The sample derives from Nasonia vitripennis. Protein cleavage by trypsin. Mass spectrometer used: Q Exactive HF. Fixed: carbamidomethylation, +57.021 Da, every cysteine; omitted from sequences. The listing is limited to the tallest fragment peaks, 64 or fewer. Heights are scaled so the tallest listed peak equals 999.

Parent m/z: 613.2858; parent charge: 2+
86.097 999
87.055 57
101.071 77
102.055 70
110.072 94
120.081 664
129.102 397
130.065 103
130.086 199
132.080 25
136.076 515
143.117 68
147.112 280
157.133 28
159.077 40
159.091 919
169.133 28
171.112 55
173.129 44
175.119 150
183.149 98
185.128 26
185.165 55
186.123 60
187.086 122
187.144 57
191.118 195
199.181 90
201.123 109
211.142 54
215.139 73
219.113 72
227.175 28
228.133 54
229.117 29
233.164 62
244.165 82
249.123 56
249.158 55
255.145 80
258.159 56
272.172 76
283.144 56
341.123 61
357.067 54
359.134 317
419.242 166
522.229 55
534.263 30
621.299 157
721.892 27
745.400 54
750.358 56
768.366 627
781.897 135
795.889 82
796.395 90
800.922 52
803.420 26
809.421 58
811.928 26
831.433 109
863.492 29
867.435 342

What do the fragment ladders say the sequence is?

At charge 2+, a precursor m/z of 613.2858 gives a neutral mass of 1224.557 Da.

Starting from water plus a proton (19.018), the y series reads from the C-terminus:
y1 175.119: +156.101 = R
y2 272.172: +97.053 = P
y3 419.242: +147.070 = F
y4 534.263: +115.021 = D
y5 621.299: +87.036 = S
y6 768.366: +147.067 = F
y7 867.435: +99.069 = V
Spacing between the final y ion and MH+: 358.13 = residues left unassigned

That gives {358.13}VFSDFPR; these steps do not settle the rest.

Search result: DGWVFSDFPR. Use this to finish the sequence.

DGW accounts for the 358.13 gap (calc. 358.128).
Calculated mass 1224.556 Da; observed 1224.557 Da.

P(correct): 0.99
Ion assignments: 175.119 y1, 272.172 y2, 419.242 y3, 534.263 y4, 621.299 y5, 768.366 y6, 867.435 y7, 359.134 b3, 255.145 y2-NH3, 750.358 y6-H2O, 341.123 b3-H2O, 120.081 immonium F, 159.091 immonium W